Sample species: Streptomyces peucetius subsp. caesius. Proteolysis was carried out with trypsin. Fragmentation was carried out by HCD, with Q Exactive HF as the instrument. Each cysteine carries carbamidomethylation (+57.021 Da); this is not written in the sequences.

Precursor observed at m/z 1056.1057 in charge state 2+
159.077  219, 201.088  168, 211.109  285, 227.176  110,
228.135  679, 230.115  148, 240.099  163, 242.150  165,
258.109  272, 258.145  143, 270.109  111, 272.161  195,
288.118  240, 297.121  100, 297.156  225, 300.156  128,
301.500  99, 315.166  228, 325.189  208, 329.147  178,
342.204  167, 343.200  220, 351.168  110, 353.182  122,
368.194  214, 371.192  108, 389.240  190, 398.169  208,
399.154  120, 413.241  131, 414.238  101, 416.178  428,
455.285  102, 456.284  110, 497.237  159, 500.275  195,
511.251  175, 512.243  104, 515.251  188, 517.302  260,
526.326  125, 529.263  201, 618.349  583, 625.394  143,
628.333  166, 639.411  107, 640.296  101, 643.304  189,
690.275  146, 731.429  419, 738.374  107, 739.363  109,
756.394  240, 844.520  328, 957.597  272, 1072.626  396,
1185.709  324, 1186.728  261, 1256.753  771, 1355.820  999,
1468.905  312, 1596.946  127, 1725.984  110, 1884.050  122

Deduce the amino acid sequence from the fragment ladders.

The 2+ precursor ion, m/z 1056.1057, has neutral mass 2110.197 Da.

y ladder from the C-terminus, baseline water + proton = 19.018:
y ion 389.240: +370.222 = an unresolved gap
y ion 517.302: +128.062 = Q
y ion 618.349: +101.047 = T
y ion 731.429: +113.080 = L/I
y ion 844.520: +113.091 = L/I
y ion 957.597: +113.077 = L/I
y ion 1072.626: +115.029 = D
y ion 1185.709: +113.083 = L/I
y ion 1256.753: +71.044 = A
y ion 1355.820: +99.067 = V
y ion 1468.905: +113.085 = L/I
y ion 1596.946: +128.041 = Q
y ion 1725.984: +129.038 = E
y ion 1884.050: +158.066 = a gap that may be A + S, or G + T (this step gives no order)
Mass difference, last y ion to MH+: 227.15 = a gap that may be A + R, or K + V (this step gives no order)

b ladder from the N-terminus, baseline proton = 1.007:
b2 228.135: +227.128 = a gap that may be A + R, or L/I + N, or Q + V (this step gives no order)
b3 315.166: +87.031 = S
b5 515.251: +200.085 = a gap that may be A + E (this step gives no order)
b6 643.304: +128.053 = Q
b7 756.394: +113.090 = L/I

Given the precursor mass, the b ion at 315.166 and the y ion at 1725.984 break bonds that are 71.06 apart: A

Reading, N- to C-terminus: [227.128]SAEQLVALDLLLTQ[370.222] (unresolved stretches are given as masses). Each L may be isoleucine.

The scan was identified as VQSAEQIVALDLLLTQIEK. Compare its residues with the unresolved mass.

The gap of 227.128 is VQ, calculated 227.127.
The gap of 370.222 is IEK, calculated 370.222.
The peptide's calculated mass is 2110.189 Da.

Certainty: confident
Matched peaks: 1355.820 (y12), 1256.753 (y11), 228.135 (b2), 618.349 (y5), 416.178 (int(QSAE)), 731.429 (y6), 1072.626 (y9), 844.520 (y7), 1185.709 (y10), 1468.905 (y13), 211.109 (b2-NH3), 957.597 (y8), 258.109 (int(EQ)), 517.302 (y4), 288.118 (int(SAE)), 756.394 (b7), 315.166 (b3), 297.156 (b3-H2O), 343.200 (int(LTQ)), 159.077 (int(SA)), 368.194 (b4-H2O), 325.189 (int(LTQ-H2O)), 500.275 (y4-NH3), 389.240 (y3), 643.304 (b6), 515.251 (b5), 329.147 (int(AEQ)), 201.088 (int(AE)), 342.204 (int(LDL)), 242.150 (int(QI)), 240.099 (int(EQ-H2O)), 497.237 (b5-H2O), 230.115 (int(TQ)), 258.145 (y2-H2O), 413.241 (int(ALDL)), 300.156 (int(ALD)), 1596.946 (y14), 353.182 (int(EQI-H2O)), 1884.050 (y17), 270.109 (int(SAE-H2O)), 227.176 (int(LL)), 456.284 (int(LLTQ)), 1725.984 (y15), 739.363 (b7-NH3), 371.192 (int(EQI)), 738.374 (b7-H2O), 455.285 (int(LDLL))